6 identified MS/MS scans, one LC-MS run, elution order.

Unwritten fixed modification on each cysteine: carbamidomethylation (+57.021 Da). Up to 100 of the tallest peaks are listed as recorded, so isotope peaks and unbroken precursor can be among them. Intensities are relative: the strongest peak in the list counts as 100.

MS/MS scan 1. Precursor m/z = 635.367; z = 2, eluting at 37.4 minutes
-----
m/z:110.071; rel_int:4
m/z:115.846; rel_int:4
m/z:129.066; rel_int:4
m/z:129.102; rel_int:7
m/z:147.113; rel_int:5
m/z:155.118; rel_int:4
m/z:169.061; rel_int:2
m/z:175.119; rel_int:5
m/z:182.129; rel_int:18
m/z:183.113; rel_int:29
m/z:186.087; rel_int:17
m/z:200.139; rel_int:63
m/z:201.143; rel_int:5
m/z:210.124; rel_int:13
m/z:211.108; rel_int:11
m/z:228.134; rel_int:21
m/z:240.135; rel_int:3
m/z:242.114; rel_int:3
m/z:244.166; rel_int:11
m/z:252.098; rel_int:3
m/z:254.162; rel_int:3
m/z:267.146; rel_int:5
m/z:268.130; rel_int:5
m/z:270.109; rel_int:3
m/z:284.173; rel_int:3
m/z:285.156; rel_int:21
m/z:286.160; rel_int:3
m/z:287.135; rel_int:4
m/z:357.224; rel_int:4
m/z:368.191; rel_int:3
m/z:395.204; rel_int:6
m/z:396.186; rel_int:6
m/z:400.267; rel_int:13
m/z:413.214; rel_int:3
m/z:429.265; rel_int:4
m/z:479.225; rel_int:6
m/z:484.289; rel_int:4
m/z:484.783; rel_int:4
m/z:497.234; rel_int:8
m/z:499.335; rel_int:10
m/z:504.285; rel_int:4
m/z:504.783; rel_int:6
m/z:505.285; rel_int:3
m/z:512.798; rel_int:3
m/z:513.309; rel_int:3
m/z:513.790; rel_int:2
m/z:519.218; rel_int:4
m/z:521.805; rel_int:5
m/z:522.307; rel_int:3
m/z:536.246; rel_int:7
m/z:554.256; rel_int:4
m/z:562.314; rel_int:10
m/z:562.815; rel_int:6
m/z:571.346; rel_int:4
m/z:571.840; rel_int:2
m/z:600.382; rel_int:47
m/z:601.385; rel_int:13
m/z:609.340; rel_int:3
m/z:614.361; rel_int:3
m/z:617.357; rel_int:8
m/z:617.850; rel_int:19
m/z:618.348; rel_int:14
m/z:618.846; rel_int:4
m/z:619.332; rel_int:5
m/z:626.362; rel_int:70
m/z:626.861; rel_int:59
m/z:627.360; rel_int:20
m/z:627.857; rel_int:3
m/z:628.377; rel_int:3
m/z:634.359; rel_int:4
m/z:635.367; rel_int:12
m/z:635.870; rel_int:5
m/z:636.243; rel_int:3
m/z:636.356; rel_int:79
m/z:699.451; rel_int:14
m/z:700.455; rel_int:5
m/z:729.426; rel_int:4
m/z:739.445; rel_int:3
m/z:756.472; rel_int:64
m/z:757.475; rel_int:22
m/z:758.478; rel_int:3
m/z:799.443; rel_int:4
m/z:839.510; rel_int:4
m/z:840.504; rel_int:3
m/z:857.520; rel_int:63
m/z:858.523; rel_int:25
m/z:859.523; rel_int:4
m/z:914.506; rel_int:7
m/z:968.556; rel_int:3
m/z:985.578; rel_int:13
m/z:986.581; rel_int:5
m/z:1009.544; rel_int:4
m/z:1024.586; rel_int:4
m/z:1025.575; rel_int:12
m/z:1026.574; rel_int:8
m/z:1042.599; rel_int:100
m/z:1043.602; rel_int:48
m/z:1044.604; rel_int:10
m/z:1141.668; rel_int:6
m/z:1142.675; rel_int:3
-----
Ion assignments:
- y1, 147.113
- y2, 244.166
- y3, 400.267
- y4, 499.335
- y5, 600.382
- y6, 699.451
- y7, 756.472
- y8, 857.520
- y8++, 429.265
- y9, 985.578
- y10, 1042.599
- y10++, 521.805
- y11, 1141.668
- b2, 228.134
- b3, 285.156
- b4, 413.214
- b10++, 513.790
- b11++, 562.314
- y1-H2O, 129.102
- y7-NH3, 739.445
- y8-H2O, 839.510
- y9-NH3, 968.556
- y9-H2O++, 484.289
- y9-NH3++, 484.783
- y10-H2O, 1024.586
- y10-NH3, 1025.575
- y10-H2O++, 512.798
- b2-H2O, 210.124
- b2-NH3, 211.108
- b3-H2O, 267.146
- b3-NH3, 268.130
- b4-H2O, 395.204
- b4-NH3, 396.186
- b5-NH3, 497.234
- b6-NH3, 554.256
- b10-NH3, 1009.544
- b10-H2O++, 504.783
- a2, 200.139
- p-H2O++, 626.362
- p++, 635.367
- int. GQ, 186.087
- int. RP, 254.162
- int. GQT, 287.135
- int. TVR, 357.224
- a2 isotope, 201.143
- b3 isotope, 286.160
- b10-H2O++ isotope, 505.285
- y10++ isotope, 522.307
- b11++ isotope, 562.815
- y5 isotope, 601.385
- p-H2O++ isotope, 626.861
- p-H2O++ 2nd isotope, 627.360
- p-H2O++ 3rd isotope, 627.857
- p++ isotope, 635.870
- y6 isotope, 700.455
- y7 isotope, 757.475
- y7 2nd isotope, 758.478
- y8 isotope, 858.523
- y8 2nd isotope, 859.523
- y9 isotope, 986.581
- y10-NH3 isotope, 1026.574
- y10 isotope, 1043.602
- y10 2nd isotope, 1044.604
- y11 isotope, 1142.675
Putative IDs:
1) QVGQTGVTVRPK (almost certain, 99%)
Molecular formula: C54H96N18O17 | Calculated mass: 1268.7201 Da | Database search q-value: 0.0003

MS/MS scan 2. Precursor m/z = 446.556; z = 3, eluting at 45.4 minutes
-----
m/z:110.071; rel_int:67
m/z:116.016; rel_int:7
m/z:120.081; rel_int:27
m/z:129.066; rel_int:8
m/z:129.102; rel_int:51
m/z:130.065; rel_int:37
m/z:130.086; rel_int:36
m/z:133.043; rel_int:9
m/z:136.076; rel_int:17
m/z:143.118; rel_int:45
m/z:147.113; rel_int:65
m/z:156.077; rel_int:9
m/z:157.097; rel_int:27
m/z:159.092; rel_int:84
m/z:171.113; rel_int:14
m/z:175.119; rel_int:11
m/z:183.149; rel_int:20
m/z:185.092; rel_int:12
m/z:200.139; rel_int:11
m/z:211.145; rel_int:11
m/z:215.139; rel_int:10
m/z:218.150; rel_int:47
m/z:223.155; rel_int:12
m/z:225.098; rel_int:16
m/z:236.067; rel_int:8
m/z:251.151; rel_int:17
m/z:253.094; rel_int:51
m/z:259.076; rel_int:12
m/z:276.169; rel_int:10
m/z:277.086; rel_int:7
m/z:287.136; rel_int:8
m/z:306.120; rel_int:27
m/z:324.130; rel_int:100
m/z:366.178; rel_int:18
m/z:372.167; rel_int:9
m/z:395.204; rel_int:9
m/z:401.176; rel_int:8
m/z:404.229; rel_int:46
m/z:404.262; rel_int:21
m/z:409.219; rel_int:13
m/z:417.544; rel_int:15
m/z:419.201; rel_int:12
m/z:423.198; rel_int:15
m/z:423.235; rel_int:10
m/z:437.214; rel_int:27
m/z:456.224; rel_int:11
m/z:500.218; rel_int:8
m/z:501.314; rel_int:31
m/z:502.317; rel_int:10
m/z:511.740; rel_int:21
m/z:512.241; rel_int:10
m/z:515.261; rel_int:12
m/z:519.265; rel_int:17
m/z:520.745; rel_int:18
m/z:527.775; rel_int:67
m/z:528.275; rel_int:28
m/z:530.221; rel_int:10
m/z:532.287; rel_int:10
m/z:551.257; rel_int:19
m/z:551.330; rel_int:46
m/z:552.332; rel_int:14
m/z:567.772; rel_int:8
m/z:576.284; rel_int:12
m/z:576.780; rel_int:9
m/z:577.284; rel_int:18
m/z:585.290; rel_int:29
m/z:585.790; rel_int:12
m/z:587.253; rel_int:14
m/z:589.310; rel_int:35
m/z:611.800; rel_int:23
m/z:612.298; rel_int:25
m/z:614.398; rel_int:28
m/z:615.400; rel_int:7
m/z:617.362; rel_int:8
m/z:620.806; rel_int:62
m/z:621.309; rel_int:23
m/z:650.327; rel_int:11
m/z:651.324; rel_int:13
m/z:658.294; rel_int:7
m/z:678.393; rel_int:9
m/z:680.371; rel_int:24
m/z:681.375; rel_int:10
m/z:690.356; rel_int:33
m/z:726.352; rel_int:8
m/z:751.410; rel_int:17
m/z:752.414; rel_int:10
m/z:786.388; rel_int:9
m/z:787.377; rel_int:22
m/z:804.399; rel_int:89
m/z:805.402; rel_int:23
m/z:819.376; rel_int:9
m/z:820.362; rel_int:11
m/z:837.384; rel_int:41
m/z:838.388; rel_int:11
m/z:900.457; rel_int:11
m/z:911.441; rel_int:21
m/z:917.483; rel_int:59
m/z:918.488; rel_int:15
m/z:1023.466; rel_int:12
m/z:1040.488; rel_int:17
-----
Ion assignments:
- y1, 147.113
- y3, 404.262
- y4, 551.330
- y4++, 276.169
- y5, 680.371
- y6, 751.410
- y7, 911.441
- y7++, 456.224
- y8, 1040.488
- y8++, 520.745
- y9++, 577.284
- y10+++, 417.544
- b2, 185.092
- b5, 587.253
- b6, 658.294
- y1-H2O, 129.102
- y1-NH3, 130.086
- y8-NH3, 1023.466
- y8-H2O++, 511.740
- a2, 157.097
- int. PIEC, 500.218
- imm. F, 120.081
- imm. C(cam), 133.043
- y8-H2O++ isotope, 512.241
- y4 isotope, 552.332
- y5 isotope, 681.375
- y6 isotope, 752.414
Putative IDs:
1) SPIECAEFTRK (almost certain, 99%)
Molecular formula: C57H92N16O19S | Calculated mass: 1336.6445 Da | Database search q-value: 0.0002
Probably mixed in: VADHLNTGQWAK [z=3] - b2 171.113, y2 218.150, y3 404.229, b4 423.198, y4 532.287, y5 589.310, b6 650.327, y6 690.356, y7 804.399, y8 917.483

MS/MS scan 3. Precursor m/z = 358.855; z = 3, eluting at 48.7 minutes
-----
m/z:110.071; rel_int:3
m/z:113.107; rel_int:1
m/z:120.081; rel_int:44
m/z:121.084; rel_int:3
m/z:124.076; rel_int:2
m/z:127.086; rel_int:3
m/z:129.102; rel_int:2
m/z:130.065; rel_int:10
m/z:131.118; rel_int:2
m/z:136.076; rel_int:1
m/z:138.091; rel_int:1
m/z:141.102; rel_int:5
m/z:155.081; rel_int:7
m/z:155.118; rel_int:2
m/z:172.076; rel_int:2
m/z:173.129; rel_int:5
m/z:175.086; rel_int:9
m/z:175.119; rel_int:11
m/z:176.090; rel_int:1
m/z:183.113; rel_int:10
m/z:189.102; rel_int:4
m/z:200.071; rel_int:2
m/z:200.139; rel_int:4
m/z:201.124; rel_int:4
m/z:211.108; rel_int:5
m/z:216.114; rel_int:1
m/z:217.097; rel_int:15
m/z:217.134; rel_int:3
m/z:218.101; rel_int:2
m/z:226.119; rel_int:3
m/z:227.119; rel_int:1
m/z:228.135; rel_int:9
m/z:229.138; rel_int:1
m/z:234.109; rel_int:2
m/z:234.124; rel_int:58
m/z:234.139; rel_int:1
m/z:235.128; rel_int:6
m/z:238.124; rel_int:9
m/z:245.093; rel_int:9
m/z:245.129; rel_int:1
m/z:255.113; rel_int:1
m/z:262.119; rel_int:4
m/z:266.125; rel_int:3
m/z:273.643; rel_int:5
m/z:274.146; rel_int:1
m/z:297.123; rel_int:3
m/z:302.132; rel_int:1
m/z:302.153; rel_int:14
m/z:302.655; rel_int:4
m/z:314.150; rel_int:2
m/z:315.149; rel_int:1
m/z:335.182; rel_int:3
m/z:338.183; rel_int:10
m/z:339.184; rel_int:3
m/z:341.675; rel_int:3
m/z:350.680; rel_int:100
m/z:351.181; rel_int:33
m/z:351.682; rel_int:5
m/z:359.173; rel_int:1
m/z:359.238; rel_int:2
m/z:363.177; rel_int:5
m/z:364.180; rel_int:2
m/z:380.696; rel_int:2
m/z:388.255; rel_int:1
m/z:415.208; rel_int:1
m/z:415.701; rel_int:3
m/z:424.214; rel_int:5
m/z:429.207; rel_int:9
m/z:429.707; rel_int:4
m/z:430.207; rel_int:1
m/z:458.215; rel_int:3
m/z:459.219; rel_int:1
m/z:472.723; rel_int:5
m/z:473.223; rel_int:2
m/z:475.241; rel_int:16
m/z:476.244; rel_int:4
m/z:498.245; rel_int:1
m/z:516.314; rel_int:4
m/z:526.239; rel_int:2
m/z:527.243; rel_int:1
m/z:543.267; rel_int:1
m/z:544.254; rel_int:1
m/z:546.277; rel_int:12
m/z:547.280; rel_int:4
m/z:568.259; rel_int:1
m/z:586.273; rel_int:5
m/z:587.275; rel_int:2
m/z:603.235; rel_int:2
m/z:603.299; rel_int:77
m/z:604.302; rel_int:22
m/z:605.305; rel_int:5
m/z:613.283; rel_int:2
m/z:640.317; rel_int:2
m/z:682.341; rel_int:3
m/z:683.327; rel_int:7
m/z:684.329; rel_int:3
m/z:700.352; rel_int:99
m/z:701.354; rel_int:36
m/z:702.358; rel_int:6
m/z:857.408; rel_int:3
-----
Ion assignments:
- y1, 175.119
- y2, 338.183
- y3, 475.241
- y3++, 238.124
- y4, 546.277
- y4++, 273.643
- y5, 603.299
- y5++, 302.153
- y6, 700.352
- y6++, 350.680
- y6+++, 234.124
- y7++, 424.214
- b2, 228.135
- y3-NH3, 458.215
- y5-NH3, 586.273
- y6-NH3, 683.327
- y7-NH3++, 415.701
- y8-NH3++, 472.723
- b2-NH3, 211.108
- a2, 200.139
- int. PG-CO, 127.086
- int. PG, 155.081
- int. FP-CO, 217.134
- int. PGA, 226.119
- int. FP, 245.129
- int. NF, 262.119
- int. GAH, 266.125
- int. NFP, 359.173
- int. PGAH, 363.177
- int. PGAHY, 526.239
- imm. H, 110.071
- imm. F, 120.081
- imm. Y, 136.076
- imm. F isotope, 121.084
- b2 isotope, 229.138
- y4++ isotope, 274.146
- y5++ isotope, 302.655
- y2 isotope, 339.184
- y6++ isotope, 351.181
- y6++ 2nd isotope, 351.682
- int. PGAH isotope, 364.180
- y3-NH3 isotope, 459.219
- y8-NH3++ isotope, 473.223
- y3 isotope, 476.244
- int. PGAHY isotope, 527.243
- y4 isotope, 547.280
- y5-NH3 isotope, 587.275
- y5 isotope, 604.302
- y5 2nd isotope, 605.305
- y6-NH3 isotope, 684.329
- y6 isotope, 701.354
- y6 2nd isotope, 702.358
Putative IDs:
1) INFPGAHYR (almost certain, 99%)
Molecular formula: C50H71N15O12 | Calculated mass: 1073.5407 Da | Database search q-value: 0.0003

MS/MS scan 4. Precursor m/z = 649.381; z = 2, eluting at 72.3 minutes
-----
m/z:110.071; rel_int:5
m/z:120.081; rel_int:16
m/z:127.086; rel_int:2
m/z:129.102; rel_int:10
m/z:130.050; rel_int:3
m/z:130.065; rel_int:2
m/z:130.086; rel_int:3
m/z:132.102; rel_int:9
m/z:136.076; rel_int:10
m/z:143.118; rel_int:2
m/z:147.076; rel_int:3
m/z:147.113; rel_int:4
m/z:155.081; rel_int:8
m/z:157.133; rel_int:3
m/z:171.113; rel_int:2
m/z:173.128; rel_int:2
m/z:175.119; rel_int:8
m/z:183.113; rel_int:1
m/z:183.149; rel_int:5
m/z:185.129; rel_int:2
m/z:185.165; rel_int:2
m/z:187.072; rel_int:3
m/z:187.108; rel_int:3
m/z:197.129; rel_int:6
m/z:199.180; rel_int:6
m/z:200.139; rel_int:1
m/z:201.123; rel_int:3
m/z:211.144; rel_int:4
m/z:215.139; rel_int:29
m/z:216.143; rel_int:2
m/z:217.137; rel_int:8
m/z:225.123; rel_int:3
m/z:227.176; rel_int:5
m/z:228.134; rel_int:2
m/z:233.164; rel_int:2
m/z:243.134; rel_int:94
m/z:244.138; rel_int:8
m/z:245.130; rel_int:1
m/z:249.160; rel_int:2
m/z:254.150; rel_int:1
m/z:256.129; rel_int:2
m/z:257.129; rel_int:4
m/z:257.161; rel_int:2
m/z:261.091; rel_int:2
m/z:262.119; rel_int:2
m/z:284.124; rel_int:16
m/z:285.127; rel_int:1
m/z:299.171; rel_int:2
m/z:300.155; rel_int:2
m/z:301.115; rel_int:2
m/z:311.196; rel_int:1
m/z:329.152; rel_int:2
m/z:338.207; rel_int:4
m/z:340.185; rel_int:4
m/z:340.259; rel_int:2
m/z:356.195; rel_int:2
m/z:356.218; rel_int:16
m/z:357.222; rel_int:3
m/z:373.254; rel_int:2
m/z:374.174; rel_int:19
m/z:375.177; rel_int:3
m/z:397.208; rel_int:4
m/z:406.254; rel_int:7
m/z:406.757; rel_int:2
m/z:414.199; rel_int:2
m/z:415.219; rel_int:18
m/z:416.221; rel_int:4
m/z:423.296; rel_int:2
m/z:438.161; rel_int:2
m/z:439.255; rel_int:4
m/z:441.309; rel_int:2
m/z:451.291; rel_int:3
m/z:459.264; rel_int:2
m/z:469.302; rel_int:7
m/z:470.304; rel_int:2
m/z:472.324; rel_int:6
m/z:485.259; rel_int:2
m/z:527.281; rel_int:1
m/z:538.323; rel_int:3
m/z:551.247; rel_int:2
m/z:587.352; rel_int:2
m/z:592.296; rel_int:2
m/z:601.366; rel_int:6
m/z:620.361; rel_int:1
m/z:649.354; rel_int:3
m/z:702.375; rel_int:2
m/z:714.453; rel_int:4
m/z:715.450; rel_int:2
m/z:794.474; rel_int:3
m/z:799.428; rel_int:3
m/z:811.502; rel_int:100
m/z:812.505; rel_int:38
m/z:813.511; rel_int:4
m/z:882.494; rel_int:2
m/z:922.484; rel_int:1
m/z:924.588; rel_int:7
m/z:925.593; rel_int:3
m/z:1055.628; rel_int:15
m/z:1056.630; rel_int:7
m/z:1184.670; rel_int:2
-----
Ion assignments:
- y1, 175.119
- y3, 373.254
- y4, 472.324
- y5, 601.366
- y6, 714.453
- y7, 811.502
- y7++, 406.254
- y8, 924.588
- y9, 1055.628
- y10, 1184.670
- b2, 243.134
- b3, 374.174
- y2-NH3, 257.161
- y7-NH3, 794.474
- b2-H2O, 225.123
- a2, 215.139
- int. IP-CO, 183.149
- int. IP, 211.144
- int. MI-CO, 217.137
- int. MI, 245.130
- int. EM, 261.091
- int. PLE, 340.185
- int. PLEV, 439.255
- int. PLEVV, 538.323
- a2 isotope, 216.143
- b2 isotope, 244.138
- b3 isotope, 375.177
- y7++ isotope, 406.757
- y6 isotope, 715.450
- y7 isotope, 812.505
- y7 2nd isotope, 813.511
- y8 isotope, 925.593
- y9 isotope, 1056.630
Putative IDs:
1) LEMIPLEVVVR (almost certain, 99%)
Molecular formula: C59H104N14O16S | Calculated mass: 1296.7475 Da | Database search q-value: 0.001

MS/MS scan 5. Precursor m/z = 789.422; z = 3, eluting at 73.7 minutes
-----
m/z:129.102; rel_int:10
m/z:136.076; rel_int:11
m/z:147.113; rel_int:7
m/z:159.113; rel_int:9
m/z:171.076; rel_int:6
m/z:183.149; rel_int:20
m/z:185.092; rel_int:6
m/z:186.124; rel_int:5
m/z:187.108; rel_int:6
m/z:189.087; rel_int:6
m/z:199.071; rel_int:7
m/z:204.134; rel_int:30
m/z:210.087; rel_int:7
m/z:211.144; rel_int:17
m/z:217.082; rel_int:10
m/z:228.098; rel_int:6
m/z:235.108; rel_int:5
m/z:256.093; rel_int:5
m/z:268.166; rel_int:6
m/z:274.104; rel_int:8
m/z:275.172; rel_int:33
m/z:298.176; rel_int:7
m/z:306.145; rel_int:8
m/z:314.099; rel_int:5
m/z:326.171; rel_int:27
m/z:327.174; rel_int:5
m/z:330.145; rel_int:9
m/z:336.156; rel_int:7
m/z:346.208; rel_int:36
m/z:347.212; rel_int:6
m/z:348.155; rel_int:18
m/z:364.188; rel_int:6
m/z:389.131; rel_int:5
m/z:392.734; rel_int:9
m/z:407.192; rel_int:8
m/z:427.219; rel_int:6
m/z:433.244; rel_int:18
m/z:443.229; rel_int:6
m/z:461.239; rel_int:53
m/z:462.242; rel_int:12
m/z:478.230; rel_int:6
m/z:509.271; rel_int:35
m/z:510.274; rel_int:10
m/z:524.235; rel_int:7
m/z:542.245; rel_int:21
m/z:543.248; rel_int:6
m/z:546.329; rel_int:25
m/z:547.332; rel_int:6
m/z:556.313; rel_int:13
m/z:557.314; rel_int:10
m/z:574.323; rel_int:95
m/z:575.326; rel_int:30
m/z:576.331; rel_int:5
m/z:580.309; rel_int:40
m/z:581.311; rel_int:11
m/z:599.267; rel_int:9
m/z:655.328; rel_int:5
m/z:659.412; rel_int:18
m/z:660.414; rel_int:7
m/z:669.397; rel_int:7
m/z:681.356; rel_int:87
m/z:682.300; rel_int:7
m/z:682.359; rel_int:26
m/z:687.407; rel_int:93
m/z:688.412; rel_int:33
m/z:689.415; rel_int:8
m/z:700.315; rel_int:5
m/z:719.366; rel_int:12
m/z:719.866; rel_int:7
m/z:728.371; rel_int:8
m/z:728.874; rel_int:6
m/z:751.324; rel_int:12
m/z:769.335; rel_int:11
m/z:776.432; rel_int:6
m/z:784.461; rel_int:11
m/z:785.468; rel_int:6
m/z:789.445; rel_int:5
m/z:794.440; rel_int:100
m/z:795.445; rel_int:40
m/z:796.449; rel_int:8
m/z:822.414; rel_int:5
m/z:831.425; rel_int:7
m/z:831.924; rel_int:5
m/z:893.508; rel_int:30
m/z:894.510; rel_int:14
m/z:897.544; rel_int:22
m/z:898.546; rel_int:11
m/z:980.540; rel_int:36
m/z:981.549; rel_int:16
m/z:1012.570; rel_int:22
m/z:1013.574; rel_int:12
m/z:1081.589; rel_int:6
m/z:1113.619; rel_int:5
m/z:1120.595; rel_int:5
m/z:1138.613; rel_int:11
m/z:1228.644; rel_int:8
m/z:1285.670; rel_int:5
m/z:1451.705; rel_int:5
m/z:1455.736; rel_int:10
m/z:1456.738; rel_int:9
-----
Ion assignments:
- y1, 147.113
- y2, 204.134
- y3, 275.172
- y4, 346.208
- y5, 509.271
- y6, 580.309
- y7, 681.356
- y8, 794.440
- y9, 893.508
- y10, 980.540
- y11, 1081.589
- y12, 1138.613
- b2, 211.144
- b3, 298.176
- b4, 461.239
- b5, 574.323
- b6, 687.407
- b7, 784.461
- b8, 897.544
- b9, 1012.570
- b10, 1113.619
- b11, 1228.644
- b12, 1285.670
- y1-H2O, 129.102
- y2-H2O, 186.124
- y2-NH3, 187.108
- y8-H2O, 776.432
- y12-H2O, 1120.595
- y15-H2O, 1451.705
- y17-H2O++, 831.425
- b4-H2O, 443.229
- b5-H2O, 556.313
- b6-H2O, 669.397
- b14-H2O, 1455.736
- a2, 183.149
- a4, 433.244
- a5, 546.329
- a6, 659.412
- int. TS-H2O, 171.076
- int. PS, 185.092
- int. TS, 189.087
- int. DT-H2O, 199.071
- int. DT, 217.082
- int. AY, 235.108
- int. TDG-H2O, 256.093
- int. TDG, 274.104
- int. AYA, 306.145
- int. PID, 326.171
- int. PSY-H2O, 330.145
- int. TAY, 336.156
- int. PSY, 348.155
- int. SYI, 364.188
- int. DTDG, 389.131
- int. TAYA, 407.192
- int. PIDT, 427.219
- int. PIDTD, 542.245
- int. PIDTDG, 599.267
- imm. Y, 136.076
- int. PID isotope, 327.174
- y4 isotope, 347.212
- b4 isotope, 462.242
- y5 isotope, 510.274
- int. PIDTD isotope, 543.248
- a5 isotope, 547.332
- b5-H2O isotope, 557.314
- b5 isotope, 575.326
- b5 2nd isotope, 576.331
- y6 isotope, 581.311
- a6 isotope, 660.414
- y7 isotope, 682.359
- b6 isotope, 688.412
- b6 2nd isotope, 689.415
- b7 isotope, 785.468
- y8 isotope, 795.445
- y8 2nd isotope, 796.449
- y17-H2O++ isotope, 831.924
- y9 isotope, 894.510
- b8 isotope, 898.546
- y10 isotope, 981.549
- b9 isotope, 1013.574
- b14-H2O isotope, 1456.738
Putative IDs:
1) IPSYILPIDTDGTSVLTAYAAGK (almost certain, 99%)
Molecular formula: C108H172N24O35 | Calculated mass: 2365.2417 Da | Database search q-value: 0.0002

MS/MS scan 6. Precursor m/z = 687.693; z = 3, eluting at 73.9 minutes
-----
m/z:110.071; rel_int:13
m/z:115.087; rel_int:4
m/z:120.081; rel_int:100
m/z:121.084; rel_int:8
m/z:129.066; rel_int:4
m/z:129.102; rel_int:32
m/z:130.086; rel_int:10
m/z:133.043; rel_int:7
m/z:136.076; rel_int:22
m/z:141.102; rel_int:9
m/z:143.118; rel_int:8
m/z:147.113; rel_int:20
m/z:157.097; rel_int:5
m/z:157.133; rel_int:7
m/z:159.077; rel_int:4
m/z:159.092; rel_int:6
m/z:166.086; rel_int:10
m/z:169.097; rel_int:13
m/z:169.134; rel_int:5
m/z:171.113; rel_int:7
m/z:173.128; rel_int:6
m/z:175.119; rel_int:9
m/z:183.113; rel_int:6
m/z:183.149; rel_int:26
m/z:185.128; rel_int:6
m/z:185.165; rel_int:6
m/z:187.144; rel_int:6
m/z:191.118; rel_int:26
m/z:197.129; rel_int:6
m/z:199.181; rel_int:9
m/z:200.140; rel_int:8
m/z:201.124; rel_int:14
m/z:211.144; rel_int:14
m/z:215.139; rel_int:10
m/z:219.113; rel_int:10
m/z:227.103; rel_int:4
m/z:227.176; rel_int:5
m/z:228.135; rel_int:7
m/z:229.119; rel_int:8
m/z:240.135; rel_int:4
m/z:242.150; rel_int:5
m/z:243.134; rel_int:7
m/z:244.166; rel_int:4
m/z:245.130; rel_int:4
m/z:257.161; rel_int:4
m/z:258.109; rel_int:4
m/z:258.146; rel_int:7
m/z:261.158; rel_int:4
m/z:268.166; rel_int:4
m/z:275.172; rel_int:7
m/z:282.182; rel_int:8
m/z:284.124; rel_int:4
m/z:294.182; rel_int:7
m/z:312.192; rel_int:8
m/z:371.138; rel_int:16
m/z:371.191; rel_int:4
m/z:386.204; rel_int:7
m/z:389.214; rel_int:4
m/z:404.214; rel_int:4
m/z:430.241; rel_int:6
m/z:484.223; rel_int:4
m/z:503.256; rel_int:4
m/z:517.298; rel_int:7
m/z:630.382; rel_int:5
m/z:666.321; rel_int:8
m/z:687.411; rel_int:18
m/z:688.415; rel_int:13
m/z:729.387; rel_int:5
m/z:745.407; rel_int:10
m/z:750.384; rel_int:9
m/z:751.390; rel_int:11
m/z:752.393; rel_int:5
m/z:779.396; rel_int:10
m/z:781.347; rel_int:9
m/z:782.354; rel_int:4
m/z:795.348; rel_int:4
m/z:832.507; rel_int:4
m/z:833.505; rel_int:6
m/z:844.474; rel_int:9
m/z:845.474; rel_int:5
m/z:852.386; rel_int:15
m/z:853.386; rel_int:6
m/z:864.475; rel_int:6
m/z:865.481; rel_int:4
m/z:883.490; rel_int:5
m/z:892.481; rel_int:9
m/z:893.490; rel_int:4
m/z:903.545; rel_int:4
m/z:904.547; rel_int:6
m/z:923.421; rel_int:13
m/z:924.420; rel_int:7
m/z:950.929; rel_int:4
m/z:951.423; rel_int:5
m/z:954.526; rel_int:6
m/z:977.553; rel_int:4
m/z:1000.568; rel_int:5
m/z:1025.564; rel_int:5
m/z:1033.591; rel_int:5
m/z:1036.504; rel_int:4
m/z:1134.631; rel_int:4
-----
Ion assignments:
- y1, 147.113
- y2, 261.158
- y4, 389.214
- y5, 503.256
- y6, 666.321
- y7, 781.347
- y8, 852.386
- y9, 923.421
- y10, 1036.504
- b2, 159.077
- b3, 258.146
- b10, 883.490
- b11, 954.526
- b12, 1025.564
- y1-H2O, 129.102
- y1-NH3, 130.086
- b3-H2O, 240.135
- imm. Y, 136.076
- y7 isotope, 782.354
- y8 isotope, 853.386
- y9 isotope, 924.420
Putative IDs:
1) TGVGDVLIGAAALAADYNGANK (almost certain, 99%)
Molecular formula: C89H145N25O31 | Calculated mass: 2060.0538 Da | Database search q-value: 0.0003

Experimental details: Proteolytic enzyme: trypsin. Note that the data were acquired on Orbitrap Exploris 480 with HCD fragmentation.